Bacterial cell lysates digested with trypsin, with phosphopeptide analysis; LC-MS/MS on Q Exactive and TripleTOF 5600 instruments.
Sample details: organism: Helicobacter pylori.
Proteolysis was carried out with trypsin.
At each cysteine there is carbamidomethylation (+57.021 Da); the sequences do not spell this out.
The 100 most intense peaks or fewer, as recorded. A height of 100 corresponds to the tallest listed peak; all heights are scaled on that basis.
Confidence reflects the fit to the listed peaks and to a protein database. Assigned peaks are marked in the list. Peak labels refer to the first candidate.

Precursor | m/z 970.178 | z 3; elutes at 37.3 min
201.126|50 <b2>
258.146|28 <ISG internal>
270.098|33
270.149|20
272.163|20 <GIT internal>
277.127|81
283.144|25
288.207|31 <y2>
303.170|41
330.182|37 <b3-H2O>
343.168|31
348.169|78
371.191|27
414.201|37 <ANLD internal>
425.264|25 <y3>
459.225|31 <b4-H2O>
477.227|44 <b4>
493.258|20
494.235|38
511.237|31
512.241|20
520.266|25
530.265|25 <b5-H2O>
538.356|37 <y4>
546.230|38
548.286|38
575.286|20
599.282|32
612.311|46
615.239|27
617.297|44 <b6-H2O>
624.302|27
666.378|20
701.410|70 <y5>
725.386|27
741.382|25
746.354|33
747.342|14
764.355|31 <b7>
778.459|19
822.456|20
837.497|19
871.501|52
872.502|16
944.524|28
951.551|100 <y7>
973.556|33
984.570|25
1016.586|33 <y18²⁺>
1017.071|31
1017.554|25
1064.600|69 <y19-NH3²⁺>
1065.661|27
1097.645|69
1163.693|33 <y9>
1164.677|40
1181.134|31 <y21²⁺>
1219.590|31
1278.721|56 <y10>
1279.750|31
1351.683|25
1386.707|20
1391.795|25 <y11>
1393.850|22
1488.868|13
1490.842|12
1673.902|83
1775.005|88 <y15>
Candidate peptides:
1. SLFEASEISGITPANLDVLHLYIHLR (99%)
Molecular formula: C133H210N34O39
Theoretical neutral mass: 2907.5494 Da
Matched intensity: 39%
Species: Helicobacter pylori